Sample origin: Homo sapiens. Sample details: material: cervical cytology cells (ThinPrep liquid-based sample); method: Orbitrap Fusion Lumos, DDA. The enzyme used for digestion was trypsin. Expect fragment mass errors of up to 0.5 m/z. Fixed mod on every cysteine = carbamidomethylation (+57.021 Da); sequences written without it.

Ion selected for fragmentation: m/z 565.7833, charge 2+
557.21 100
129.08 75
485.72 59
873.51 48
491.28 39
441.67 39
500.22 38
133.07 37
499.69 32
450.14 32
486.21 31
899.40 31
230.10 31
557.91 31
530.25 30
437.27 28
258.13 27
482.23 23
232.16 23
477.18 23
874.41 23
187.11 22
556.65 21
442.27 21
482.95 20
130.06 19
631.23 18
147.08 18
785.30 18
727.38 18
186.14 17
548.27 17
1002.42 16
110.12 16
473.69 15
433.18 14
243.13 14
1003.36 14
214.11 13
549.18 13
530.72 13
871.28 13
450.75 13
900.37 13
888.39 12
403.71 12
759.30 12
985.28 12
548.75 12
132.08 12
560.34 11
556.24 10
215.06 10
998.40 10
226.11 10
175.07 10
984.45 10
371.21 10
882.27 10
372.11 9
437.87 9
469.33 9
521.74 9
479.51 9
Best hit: KNKEGPMNVN
Match confidence: 0.99
Not ruled out: none
Modified residues: none
Elemental formula: C46H79N15O16S
Theoretical neutral mass: 1129.5550 Da
Share of listed intensity explained: 29%
Bond coverage: 8 of 9
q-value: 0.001
Protein match: Myeloid cell nuclear differentiation antigen (MNDA, P41218)
Position in protein: 398-407
Neutral mass: 1129.552 Da
Order not shown by the fragments: G5-P6
Annotated peaks:
557.21 100 <?>
129.08 75 <?>
485.72 59 <?>
873.51 48 <?>
491.28 39 <?>
441.67 39 <?>
500.22 38 <b4>
133.07 37 <y1>
499.69 32 <b9++>
450.14 32 <b8++>
486.21 31 <?>
899.40 31 <b8>
230.10 31 <?>
557.91 31 <?>
530.25 30 <?>
437.27 28 <?>
258.13 27 <?>
482.23 23 <b4-H2O>
232.16 23 <y2>
477.18 23 <y4>
874.41 23 <?>
187.11 22 <?>
556.65 21 <prec-H2O++>
442.27 21 <?>
482.95 20 <?>
130.06 19 <?>
631.23 18 <y6>
147.08 18 <?>
785.30 18 <b7>
727.38 18 <?>
186.14 17 <?>
548.27 17 <?>
1002.42 16 <y9>
110.12 16 <?>
473.69 15 <?>
433.18 14 <?>
243.13 14 <b2>
1003.36 14 <?>
214.11 13 <y2-H2O>
549.18 13 <?>
530.72 13 <?>
871.28 13 <?>
450.75 13 <?>
900.37 13 <b8 iso1>
888.39 12 <y8>
403.71 12 <?>
759.30 12 <?>
985.28 12 <?>
548.75 12 <?>
132.08 12 <?>
560.34 11 <?>
556.24 10 <?>
215.06 10 <?>
998.40 10 <b9>
226.11 10 <b2-NH3>
175.07 10 <?>
984.45 10 <y9-H2O>
371.21 10 <b3>
882.27 10 <?>
372.11 9 <?>
437.87 9 <?>
469.33 9 <?>
521.74 9 <?>
479.51 9 <?>